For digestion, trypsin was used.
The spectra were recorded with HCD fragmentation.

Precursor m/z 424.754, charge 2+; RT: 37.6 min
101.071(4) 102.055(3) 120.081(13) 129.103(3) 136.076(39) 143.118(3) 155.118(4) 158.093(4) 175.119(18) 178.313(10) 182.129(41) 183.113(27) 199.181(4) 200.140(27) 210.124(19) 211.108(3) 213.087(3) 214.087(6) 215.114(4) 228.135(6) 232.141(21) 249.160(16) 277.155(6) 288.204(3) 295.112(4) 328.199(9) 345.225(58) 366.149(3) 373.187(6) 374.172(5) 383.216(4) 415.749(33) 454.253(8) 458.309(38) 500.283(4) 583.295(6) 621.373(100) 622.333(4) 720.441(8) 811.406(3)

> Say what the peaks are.
101.071 a1, 136.076 immonium Y, 158.093 y1-NH3, 175.119 y1, 200.140 a2, 210.124 b2-H2O, 211.108 b2-NH3, 215.114 y2-NH3, 228.135 b2, 232.141 y2, 249.160 internal YI-CO, 277.155 internal YI, 328.199 y3-NH3, 345.225 y3, 373.187 b3-H2O, 374.172 b3-NH3, 415.749 parent-H2O 2+, 458.309 y4, 621.373 y5, 720.441 y6

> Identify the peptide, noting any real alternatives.
QVYILGR, probability 99%

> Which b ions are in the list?
b2.

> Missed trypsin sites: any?
There are none.

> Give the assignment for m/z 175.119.
Ion y1 is the peak at m/z 175.119: the last residue (R), charge 1+.

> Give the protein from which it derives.
Argininosuccinate synthase (ASS1, P00966), residues 357 to 363.